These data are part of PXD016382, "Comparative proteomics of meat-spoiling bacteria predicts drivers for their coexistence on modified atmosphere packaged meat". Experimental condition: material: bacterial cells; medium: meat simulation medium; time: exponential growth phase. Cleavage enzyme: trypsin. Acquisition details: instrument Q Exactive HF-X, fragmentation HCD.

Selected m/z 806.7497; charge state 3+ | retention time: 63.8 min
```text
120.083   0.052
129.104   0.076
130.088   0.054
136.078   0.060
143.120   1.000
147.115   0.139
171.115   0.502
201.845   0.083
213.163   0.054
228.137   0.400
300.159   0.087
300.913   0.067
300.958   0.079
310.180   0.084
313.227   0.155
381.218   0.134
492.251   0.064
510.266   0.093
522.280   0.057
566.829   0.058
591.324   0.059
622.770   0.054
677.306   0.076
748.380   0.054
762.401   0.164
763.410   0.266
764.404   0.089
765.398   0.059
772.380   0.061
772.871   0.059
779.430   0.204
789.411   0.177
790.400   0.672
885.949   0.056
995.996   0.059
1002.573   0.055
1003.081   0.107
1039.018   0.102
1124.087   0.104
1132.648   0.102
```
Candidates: {"AVGLSGYLLGVNPFDQPGVEAYK with an aluminium ion in place of three protons (+23.958 Da); the site is not settled": "40%"}
Peak assignments: {"120.08": "F immonium", "129.10": "y1-H2O", "130.09": "y1-NH3", "136.08": "Y immonium", "143.12": "a2", "147.12": "y1", "171.12": "b2", "228.14": "b3", "300.16": "int(VEA)", "310.18": "y2", "381.22": "y3", "492.25": "y4-H2O", "510.27": "y4", "591.32": "y5-H2O", "763.41": "y7", "885.95": "y16++", "996.00": "y18++"}